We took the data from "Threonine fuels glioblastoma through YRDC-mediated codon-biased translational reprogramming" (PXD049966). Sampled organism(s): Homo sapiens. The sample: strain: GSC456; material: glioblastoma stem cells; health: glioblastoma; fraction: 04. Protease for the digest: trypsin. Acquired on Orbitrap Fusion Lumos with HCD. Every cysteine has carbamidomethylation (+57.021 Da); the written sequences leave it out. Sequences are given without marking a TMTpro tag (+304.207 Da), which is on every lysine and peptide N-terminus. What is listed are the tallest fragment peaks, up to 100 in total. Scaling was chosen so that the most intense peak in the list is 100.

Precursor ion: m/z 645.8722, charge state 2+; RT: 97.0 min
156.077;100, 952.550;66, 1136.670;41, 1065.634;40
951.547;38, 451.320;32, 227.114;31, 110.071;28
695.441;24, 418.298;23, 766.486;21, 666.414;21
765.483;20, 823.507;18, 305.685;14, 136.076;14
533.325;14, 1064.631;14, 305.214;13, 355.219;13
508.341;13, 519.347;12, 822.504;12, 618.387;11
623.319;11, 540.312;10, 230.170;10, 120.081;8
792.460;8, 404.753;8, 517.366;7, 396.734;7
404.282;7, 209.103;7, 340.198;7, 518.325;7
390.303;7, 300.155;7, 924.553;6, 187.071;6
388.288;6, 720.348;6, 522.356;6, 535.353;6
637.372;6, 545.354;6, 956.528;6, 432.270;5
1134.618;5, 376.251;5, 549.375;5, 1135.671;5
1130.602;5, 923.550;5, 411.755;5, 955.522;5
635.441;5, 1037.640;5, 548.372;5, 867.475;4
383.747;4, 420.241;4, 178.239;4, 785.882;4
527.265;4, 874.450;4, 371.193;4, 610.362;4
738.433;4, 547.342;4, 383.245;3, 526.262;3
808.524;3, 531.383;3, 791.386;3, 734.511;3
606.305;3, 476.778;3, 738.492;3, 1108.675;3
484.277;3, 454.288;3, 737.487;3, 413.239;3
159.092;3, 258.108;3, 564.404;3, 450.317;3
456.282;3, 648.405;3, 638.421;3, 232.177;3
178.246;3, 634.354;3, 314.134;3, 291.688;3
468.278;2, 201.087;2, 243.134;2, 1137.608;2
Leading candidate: LTFVGELAH
Conf.: 99%
Chemical formula: C54[13C]7H96N12[15N]2O16; Mass error: -0.4 ppm; Explained intensity: 38%; Bond coverage: 8 of 8; Neutral mass: 1289.730 Da; Termini: one end was not made by the enzyme; Order not shown by the fragments: none
Fragment annotation:
mz,ion
110.071,Imm-H
120.081,Imm-F
156.077,y1
209.103,y2-H2O
227.114,y2
300.155,int GEL
305.214,intact tag
340.198,y3
371.193,int GELA
390.303,a1
418.298,b1
519.347,b2
526.262,y5
638.421,a3
648.405,b3-H2O
666.414,b3
737.487,a4
765.483,b4
822.504,b5
923.550,a6
951.547,b6
1064.631,b7
1135.671,b8